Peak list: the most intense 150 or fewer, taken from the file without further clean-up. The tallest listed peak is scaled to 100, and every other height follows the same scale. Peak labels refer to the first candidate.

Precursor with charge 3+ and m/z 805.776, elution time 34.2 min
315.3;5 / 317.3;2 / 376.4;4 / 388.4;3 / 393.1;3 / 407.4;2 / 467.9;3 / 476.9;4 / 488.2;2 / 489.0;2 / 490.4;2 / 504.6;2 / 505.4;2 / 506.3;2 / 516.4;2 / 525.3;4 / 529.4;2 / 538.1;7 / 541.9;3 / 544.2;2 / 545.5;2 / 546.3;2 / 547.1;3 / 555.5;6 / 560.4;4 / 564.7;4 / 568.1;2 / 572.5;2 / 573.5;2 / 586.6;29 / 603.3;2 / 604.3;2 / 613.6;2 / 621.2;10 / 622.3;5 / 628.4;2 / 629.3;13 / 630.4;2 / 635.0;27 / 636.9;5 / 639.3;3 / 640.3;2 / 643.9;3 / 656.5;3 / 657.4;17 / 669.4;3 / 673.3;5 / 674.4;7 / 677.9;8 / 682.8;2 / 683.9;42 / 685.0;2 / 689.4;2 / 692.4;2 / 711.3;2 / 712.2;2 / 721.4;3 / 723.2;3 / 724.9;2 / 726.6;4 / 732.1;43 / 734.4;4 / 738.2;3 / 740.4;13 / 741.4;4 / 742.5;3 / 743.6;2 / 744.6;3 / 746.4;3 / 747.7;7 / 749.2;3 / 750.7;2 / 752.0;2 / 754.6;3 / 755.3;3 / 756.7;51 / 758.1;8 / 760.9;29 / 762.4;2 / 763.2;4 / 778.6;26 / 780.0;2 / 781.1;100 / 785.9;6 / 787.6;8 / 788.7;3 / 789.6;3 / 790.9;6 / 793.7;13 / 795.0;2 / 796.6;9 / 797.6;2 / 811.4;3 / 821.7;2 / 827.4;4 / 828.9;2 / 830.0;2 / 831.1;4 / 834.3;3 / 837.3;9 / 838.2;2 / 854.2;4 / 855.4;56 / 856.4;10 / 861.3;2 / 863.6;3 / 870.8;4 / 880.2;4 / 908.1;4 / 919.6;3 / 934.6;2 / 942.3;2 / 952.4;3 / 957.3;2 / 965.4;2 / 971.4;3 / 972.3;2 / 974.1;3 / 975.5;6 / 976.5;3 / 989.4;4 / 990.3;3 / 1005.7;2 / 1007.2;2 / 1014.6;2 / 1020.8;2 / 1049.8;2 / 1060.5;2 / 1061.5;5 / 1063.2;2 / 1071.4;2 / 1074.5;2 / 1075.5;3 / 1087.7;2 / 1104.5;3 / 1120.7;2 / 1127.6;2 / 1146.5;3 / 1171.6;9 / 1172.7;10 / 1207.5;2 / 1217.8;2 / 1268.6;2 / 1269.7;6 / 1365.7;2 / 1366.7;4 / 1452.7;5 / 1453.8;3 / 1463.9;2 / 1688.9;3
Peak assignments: 376.4 (y1 +K(+229.16)); 629.3 (y3 +PR); 1075.5 (y7); 1172.7 (y8 +P); 1269.7 (y9 +P); 1366.7 (y10 +P); 683.9 (y10 2+); 781.1 (y12 2+ +PP); 880.2 (y14 2+ +PT); 388.4 (b2 +(+229.16)-SA); 657.4 (b5 +PTA); 754.6 (b6 +P); 855.4 (b7 +T); 952.4 (b8 +P); 1146.5 (b10 +PP); 1171.6 (y9-H3PO4); 635.0 (y10-H3PO4 2+); 837.3 (b7-H2O); 1688.9 (b16-H3PO4); 732.1 (y12-H3PO4 2+ or y11 2+); 630.4 (y3 isotope); 838.2 (b7-H2O isotope); 856.4 (b7 isotope)
Proposed peptides:
1. (+229.16)-SAPTAPTPPPPPPPAT(+79.97)PRK(+229.16), high
PTMs: a TMT 6/10/11-plex tag on the N-terminus, phosphorylation on T16 and a TMT 6/10/11-plex tag on K19; Elemental formula: C102[13C]8H178N25[15N]2O31P; Matched intensity: 41%; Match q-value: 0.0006; From protein: Zinc finger MYM-type protein 3 (ZMYM3, Q14202); Organism: Homo sapiens

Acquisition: Material from Homo sapiens was analysed. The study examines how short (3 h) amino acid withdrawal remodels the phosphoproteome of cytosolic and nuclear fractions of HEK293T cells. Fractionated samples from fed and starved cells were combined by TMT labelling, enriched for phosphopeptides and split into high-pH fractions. Nuclear/cytosolic fractionation; LysC/trypsin digestion, TMT labelling and pooling, Fe-NTA phosphopeptide enrichment, high-pH reversed-phase fractionation (6 fractions); nanoLC on Accucore150 C18, Orbitrap Fusion Lumos, SPS-MS3 TMT. Sample details: strain: HEK293T; material: cells; extract: phosphopeptide enrichment (Fe-NTA); fraction: 6. Protease used: trypsin. Recorded with CID fragmentation (instrument: Orbitrap Fusion Lumos). Fragment masses are of low resolution, good to about 0.5 m/z.